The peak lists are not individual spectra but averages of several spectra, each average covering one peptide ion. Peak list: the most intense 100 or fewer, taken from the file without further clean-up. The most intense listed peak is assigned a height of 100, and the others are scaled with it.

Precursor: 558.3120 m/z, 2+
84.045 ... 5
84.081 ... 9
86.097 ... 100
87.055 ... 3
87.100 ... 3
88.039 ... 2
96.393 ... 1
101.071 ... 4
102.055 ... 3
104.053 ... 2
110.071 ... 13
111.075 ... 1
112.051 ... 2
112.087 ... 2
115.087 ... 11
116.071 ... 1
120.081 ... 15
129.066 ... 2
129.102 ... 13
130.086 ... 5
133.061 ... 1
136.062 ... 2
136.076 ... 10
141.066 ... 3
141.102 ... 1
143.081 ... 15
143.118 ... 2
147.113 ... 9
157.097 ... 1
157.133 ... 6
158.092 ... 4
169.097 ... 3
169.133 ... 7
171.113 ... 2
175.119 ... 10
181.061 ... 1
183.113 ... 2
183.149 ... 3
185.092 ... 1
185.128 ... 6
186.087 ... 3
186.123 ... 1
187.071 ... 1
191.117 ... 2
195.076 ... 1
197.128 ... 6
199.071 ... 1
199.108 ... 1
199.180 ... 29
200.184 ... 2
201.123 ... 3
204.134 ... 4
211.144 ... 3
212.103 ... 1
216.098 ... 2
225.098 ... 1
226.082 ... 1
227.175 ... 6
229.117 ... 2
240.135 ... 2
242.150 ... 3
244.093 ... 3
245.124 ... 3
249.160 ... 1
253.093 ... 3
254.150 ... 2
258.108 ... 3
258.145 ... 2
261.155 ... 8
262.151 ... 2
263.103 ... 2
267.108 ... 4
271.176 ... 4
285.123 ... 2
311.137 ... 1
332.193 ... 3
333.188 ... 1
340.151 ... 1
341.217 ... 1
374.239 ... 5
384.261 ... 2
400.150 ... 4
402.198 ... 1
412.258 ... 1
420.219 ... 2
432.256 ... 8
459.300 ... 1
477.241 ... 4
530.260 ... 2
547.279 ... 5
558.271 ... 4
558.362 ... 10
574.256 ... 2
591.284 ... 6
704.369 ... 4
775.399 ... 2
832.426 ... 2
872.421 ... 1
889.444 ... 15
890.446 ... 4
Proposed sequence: LLGGALNGSASR, secure, 99%
PTMs: none
Molecular formula: C46H82N16O16
Calculated mass: 1114.6095 Da
Bond coverage: 10 of 11
Order not shown by the fragments: none
Peak assignments: 175.119 = y1, 262.151 = y2, 333.188 = y3, 420.219 = y4, 477.241 = y5, 591.284 = y6, 704.369 = y7, 775.399 = y8, 832.426 = y9, 889.444 = y10, 227.175 = b2, 341.217 = b4, 412.258 = b5, 158.092 = y1-NH3, 245.124 = y2-NH3, 574.256 = y6-NH3, 872.421 = y10-NH3, 199.180 = a2, 384.261 = a5, 101.071 = int GA-CO, 129.066 = int GA, 143.118 = int LG-CO, 157.133 = int AL-CO, 171.113 = int LG, 185.128 = int AL, 186.087 = int GGA, 216.098 = int GSA, 242.150 = int GAL, 86.097 = imm L/I, 87.055 = imm N, 112.087 = imm R-NH3, 87.100 = imm L/I 13C, 200.184 = a2 13C, 890.446 = y10 13C

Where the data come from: The sample originates from Escherichia coli. Frag. method: HCD.